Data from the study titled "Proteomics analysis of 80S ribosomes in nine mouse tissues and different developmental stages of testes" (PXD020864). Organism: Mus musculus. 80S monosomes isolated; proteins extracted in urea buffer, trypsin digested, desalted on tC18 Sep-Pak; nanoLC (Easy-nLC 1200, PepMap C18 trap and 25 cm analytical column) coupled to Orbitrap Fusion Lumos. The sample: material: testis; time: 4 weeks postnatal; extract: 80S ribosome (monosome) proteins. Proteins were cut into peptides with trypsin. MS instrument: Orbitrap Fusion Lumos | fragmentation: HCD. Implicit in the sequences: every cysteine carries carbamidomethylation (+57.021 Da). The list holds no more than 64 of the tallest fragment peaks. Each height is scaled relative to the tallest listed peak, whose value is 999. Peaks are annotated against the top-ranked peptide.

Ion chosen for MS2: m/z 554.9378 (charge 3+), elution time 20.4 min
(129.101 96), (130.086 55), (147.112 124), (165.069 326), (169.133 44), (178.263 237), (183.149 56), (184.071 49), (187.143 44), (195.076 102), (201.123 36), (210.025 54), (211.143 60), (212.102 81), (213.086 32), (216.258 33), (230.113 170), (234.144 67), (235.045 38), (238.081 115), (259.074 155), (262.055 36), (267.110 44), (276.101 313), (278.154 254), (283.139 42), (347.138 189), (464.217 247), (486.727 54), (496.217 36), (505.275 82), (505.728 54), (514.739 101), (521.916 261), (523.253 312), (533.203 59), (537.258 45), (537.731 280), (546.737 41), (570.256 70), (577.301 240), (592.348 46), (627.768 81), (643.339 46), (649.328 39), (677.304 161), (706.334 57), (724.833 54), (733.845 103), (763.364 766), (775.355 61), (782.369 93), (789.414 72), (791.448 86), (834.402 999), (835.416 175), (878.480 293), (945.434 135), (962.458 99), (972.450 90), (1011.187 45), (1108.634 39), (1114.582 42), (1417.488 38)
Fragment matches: y1 +K = 147.112 | y2 +S = 234.144 | y6 = 677.304 | y10^2 = 570.256 | y11^2 +D = 627.768 | y13^2 +LV = 733.845 | y14^2 +P = 782.369 | y14^3 = 521.916 | y1-18 = 129.101 | y1-17 = 130.086 | y13-18^2 = 724.833 | b13-18^2 = 706.334 | a2 = 169.133
Sequence: VPLVDSSCKDQAESK
ID confidence: strong, 90%
Runners-up: n/a
Mods: only the fixed ones | Mass error: -0.9 ppm | Share of listed intensity explained: 15% | Backbone bonds with an ion: 7 of 14 | Taxon: Mus musculus | Order not shown by the fragments: L3-V4, S6-K9, D10-E13
Likely also present: M(ox)QAGEIGEMK (2+), giving b2 = 276.101 | y2 = 278.154 | b3 = 347.138 | y4 = 464.217 | b5 = 533.203 | y5 = 577.301 | y7 = 763.364 | y8 = 834.402 | y9 = 962.458